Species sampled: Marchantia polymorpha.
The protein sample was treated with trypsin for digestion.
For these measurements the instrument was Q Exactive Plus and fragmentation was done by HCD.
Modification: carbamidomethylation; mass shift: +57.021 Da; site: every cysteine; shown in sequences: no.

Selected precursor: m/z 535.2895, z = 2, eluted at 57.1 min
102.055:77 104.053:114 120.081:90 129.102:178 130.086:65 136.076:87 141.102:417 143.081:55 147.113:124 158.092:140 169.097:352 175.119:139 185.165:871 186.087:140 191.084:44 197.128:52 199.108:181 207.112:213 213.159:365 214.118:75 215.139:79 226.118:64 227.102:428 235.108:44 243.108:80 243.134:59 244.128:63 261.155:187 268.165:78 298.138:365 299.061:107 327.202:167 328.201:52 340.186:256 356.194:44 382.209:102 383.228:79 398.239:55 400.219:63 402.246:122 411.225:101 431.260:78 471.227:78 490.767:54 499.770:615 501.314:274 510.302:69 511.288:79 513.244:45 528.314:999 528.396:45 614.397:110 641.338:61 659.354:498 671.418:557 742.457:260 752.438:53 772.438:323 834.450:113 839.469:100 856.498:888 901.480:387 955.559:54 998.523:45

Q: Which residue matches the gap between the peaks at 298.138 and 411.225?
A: The difference is 113.087, which corresponds to leucine or isoleucine (L/I), residue mass 113.084.

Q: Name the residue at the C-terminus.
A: Lysine, i.e. K.

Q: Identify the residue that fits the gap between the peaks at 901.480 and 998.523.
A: A residue mass of 97.053, that of proline (P), matches the observed gap of 97.043.

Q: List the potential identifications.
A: APEIMPGLNK
How sure: very high, 99%
Other contenders: none

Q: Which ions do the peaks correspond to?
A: immonium E 102.06 | immonium M 104.05 | y1-H2O 129.10 | y1-NH3 130.09 | a2 141.10 | y1 147.11 | b2 169.10 | internal PE-CO 199.11 | internal EI-CO 215.14 | internal PE 227.10 | internal EI 243.13 | y2-NH3 244.13 | y2 261.16 | internal PGL 268.17 | b3 298.14 | internal PEI 340.19 | internal PGLN 382.21 | a4 383.23 | b4 411.23 | y4 431.26 | internal PEIM 471.23 | y9-H2O++ 490.77 | y9++ 499.77 | y5-NH3 511.29 | y5 528.31 | y6 659.35 | y7 772.44 | y8 901.48 | y9 998.52
Looks chimeric with: LVNAGIVQVR (2+), giving y1 175.12 | b2 213.16 | b3 327.20 | b4 398.24 | y3 402.25 | y4 501.31 | y5 614.40 | y6 671.42 | y7 742.46 | y8 856.50